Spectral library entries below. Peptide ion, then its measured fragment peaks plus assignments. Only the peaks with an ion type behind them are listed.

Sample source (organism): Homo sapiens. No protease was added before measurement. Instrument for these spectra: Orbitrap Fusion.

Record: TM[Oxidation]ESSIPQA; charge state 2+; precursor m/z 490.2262
m/z:84.044, i:11, ann:immonium E-18
m/z:86.096, i:29, ann:immonium L/I
m/z:90.055, i:17, ann:y1
m/z:101.071, i:11, ann:immonium Q
m/z:102.055, i:6, ann:immonium E
m/z:200.103, i:9, ann:y2-18
m/z:218.114, i:18, ann:y2
m/z:231.079, i:4, ann:b2-18
m/z:249.090, i:13, ann:b2
m/z:298.139, i:20, ann:y3-17
m/z:315.166, i:72, ann:y3
m/z:378.134, i:8, ann:b3
m/z:465.164, i:13, ann:b4
m/z:481.219, i:9, ann:parent-18^2
m/z:534.187, i:9, ann:b5-18
m/z:647.271, i:61, ann:b6-18
m/z:665.282, i:51, ann:b6
m/z:734.343, i:14, ann:a7
m/z:762.341, i:100, ann:b7
m/z:890.396, i:50, ann:b8
Match confidence: 99%

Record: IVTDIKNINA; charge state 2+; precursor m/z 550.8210
m/z:84.082, i:5, ann:immonium K-17
m/z:86.097, i:45, ann:immonium L/I
m/z:87.056, i:2, ann:immonium N
m/z:185.167, i:34, ann:a2
m/z:187.074, i:2, ann:y2-17
m/z:200.141, i:2, ann:internal-NI-28
m/z:204.100, i:5, ann:y2
m/z:213.162, i:25, ann:b2
m/z:217.085, i:3, ann:internal-TD
m/z:228.137, i:2, ann:internal-NI
m/z:242.189, i:2, ann:internal-IK
m/z:299.175, i:2, ann:y3-18
m/z:314.212, i:2, ann:b3
m/z:316.154, i:1, ann:internal-VTD
m/z:330.170, i:2, ann:internal-TDI
m/z:356.234, i:3, ann:internal-IKN
m/z:429.240, i:3, ann:b4
m/z:458.267, i:1, ann:internal-TDIK
m/z:471.264, i:1, ann:internal-DIKN
m/z:559.327, i:8, ann:y5
m/z:672.411, i:6, ann:y6
m/z:784.466, i:5, ann:b7
m/z:787.441, i:8, ann:y7
m/z:871.463, i:7, ann:y8-17
m/z:888.490, i:68, ann:y8
m/z:897.552, i:12, ann:b8
m/z:970.533, i:1, ann:y9-17
m/z:987.558, i:4, ann:y9
m/z:994.571, i:4, ann:b9-17
m/z:1011.596, i:13, ann:b9
m/z:1100.644, i:100, ann:parent
Match confidence: 99%

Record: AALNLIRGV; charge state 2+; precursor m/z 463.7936
m/z:86.096, i:69, ann:immonium L/I
m/z:112.086, i:1, ann:immonium R-17
m/z:115.086, i:15, ann:a2
m/z:118.086, i:1, ann:y1
m/z:143.081, i:15, ann:b2
m/z:157.133, i:14, ann:internal-AL-28
m/z:175.107, i:4, ann:y2
m/z:185.128, i:9, ann:internal-AL
m/z:199.180, i:4, ann:internal-LI-28
m/z:200.139, i:6, ann:internal-LN-28
m/z:227.175, i:3, ann:internal-LI
m/z:228.134, i:16, ann:internal-LN
m/z:256.165, i:8, ann:b3
m/z:270.192, i:1, ann:internal-IR
m/z:299.170, i:2, ann:internal-ALN
m/z:314.182, i:5, ann:y3-17
m/z:331.208, i:15, ann:y3
m/z:341.218, i:5, ann:internal-LNL
m/z:352.198, i:1, ann:b4-18
m/z:353.182, i:2, ann:b4-17
m/z:370.207, i:8, ann:b4
m/z:412.256, i:1, ann:internal-ALNL
m/z:427.266, i:1, ann:y4-17
m/z:444.293, i:47, ann:y4
m/z:454.786, i:2, ann:parent-18^2
m/z:466.265, i:4, ann:b5-17
m/z:483.292, i:9, ann:b5
m/z:497.319, i:3, ann:internal-NLIR
m/z:557.377, i:38, ann:y5
m/z:579.349, i:2, ann:b6-17
m/z:596.376, i:2, ann:b6
m/z:654.394, i:11, ann:y6-17
m/z:671.419, i:93, ann:y6
m/z:735.448, i:1, ann:b7-17
m/z:752.476, i:12, ann:b7
m/z:767.477, i:8, ann:y7-17
m/z:784.504, i:74, ann:y7
m/z:809.503, i:3, ann:b8
m/z:855.541, i:7, ann:y8
m/z:926.577, i:100, ann:parent
Match confidence: 99%

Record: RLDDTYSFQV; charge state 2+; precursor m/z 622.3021
m/z:86.095, i:12, ann:immonium L/I
m/z:101.071, i:6, ann:immonium Q
m/z:118.086, i:4, ann:y1
m/z:120.080, i:46, ann:immonium F
m/z:136.075, i:9, ann:immonium Y
m/z:228.134, i:17, ann:y2-18
m/z:229.118, i:13, ann:y2-17
m/z:246.145, i:15, ann:y2
m/z:270.192, i:3, ann:b2
m/z:363.167, i:5, ann:internal-SFQ
m/z:368.193, i:3, ann:b3-17
m/z:376.187, i:5, ann:y3-17
m/z:385.220, i:11, ann:b3
m/z:393.213, i:4, ann:y3
m/z:426.199, i:3, ann:b7^2
m/z:480.244, i:3, ann:y4
m/z:483.219, i:8, ann:b4-17
m/z:499.734, i:9, ann:b8^2
m/z:500.246, i:31, ann:b4
m/z:554.756, i:5, ann:b9-18^2
m/z:583.286, i:5, ann:b5-18
m/z:601.295, i:22, ann:b5
m/z:613.301, i:14, ann:parent-18^2
m/z:613.791, i:13, ann:parent-17^2
m/z:736.362, i:15, ann:a6
m/z:764.357, i:48, ann:b6
m/z:823.394, i:16, ann:a7
m/z:833.378, i:74, ann:b7-18
m/z:851.389, i:80, ann:b7
m/z:970.463, i:34, ann:a8
m/z:980.448, i:42, ann:b8-18
m/z:998.458, i:85, ann:b8
m/z:1098.522, i:3, ann:a9
m/z:1126.518, i:100, ann:b9
m/z:1243.597, i:90, ann:parent
Match confidence: 99%

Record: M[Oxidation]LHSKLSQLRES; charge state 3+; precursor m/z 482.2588
m/z:110.071, i:3, ann:immonium H
m/z:233.132, i:1, ann:a2
m/z:504.278, i:2, ann:y4
m/z:632.337, i:3, ann:y5
m/z:719.370, i:5, ann:y6
m/z:832.453, i:2, ann:y7
m/z:960.548, i:2, ann:y8
m/z:1047.582, i:3, ann:y9
m/z:1166.625, i:1, ann:y10-18
m/z:1184.640, i:5, ann:y10
m/z:1444.759, i:100, ann:parent
Match confidence: 99%

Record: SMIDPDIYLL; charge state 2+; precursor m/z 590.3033
m/z:132.101, i:17, ann:y1
m/z:136.075, i:37, ann:immonium Y
m/z:185.092, i:5, ann:internal-DP-28
m/z:191.084, i:16, ann:a2
m/z:201.124, i:1, ann:internal-ID-28
m/z:213.087, i:29, ann:internal-DP
m/z:219.079, i:19, ann:b2
m/z:229.118, i:3, ann:internal-ID
m/z:245.186, i:19, ann:y2
m/z:249.160, i:9, ann:internal-IY-28
m/z:277.154, i:8, ann:internal-IY
m/z:326.171, i:14, ann:internal-IDP
m/z:328.113, i:16, ann:internal-DPD
m/z:332.164, i:4, ann:b3
m/z:360.157, i:1, ann:internal-MID
m/z:408.249, i:9, ann:y3
m/z:441.197, i:7, ann:internal-IDPD
m/z:447.191, i:9, ann:b4
m/z:489.234, i:7, ann:internal-PDIY
m/z:526.232, i:2, ann:b5-18
m/z:544.246, i:2, ann:b5
m/z:581.298, i:4, ann:parent-18^2
m/z:602.319, i:2, ann:internal-PDIYL
m/z:641.261, i:3, ann:b6-18
m/z:659.270, i:7, ann:b6
m/z:733.413, i:8, ann:y6
m/z:754.341, i:3, ann:b7-18
m/z:772.355, i:50, ann:b7
m/z:830.429, i:7, ann:y7-18
m/z:848.444, i:3, ann:y7
m/z:917.408, i:6, ann:b8-18
m/z:935.419, i:100, ann:b8
m/z:961.525, i:5, ann:y8
m/z:1030.489, i:3, ann:b9-18
m/z:1048.501, i:70, ann:b9
Match confidence: 99%